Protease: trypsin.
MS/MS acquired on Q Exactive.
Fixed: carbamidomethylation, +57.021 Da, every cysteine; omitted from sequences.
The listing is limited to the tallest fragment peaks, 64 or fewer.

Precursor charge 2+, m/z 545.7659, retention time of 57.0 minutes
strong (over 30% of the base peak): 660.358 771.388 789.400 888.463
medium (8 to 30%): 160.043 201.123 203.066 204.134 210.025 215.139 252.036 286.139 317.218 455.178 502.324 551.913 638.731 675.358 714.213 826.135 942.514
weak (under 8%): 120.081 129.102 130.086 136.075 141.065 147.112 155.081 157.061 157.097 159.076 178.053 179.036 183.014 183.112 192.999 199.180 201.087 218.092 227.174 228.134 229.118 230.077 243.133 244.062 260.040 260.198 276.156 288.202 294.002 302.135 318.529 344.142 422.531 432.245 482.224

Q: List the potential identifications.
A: SDVELDDLGK - 99%

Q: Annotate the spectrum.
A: 147.11 = y1, 204.13 = y2, 317.22 = y3, 432.25 = y4, 660.36 = y6, 789.40 = y7, 888.46 = y8, 203.07 = b2, 302.14 = b3, 129.10 = y1-H2O, 130.09 = y1-NH3, 771.39 = y7-H2O, 201.12 = VE-CO internal, 215.14 = EL-CO internal, 229.12 = VE internal, 243.13 = EL internal, 286.14 = DLG internal, 344.14 = DVE internal

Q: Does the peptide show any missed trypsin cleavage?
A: Missed cleavages: none.

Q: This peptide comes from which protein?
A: Protein disulfide-isomerase A6 (PDIA6, Q15084), residues 428 to 437.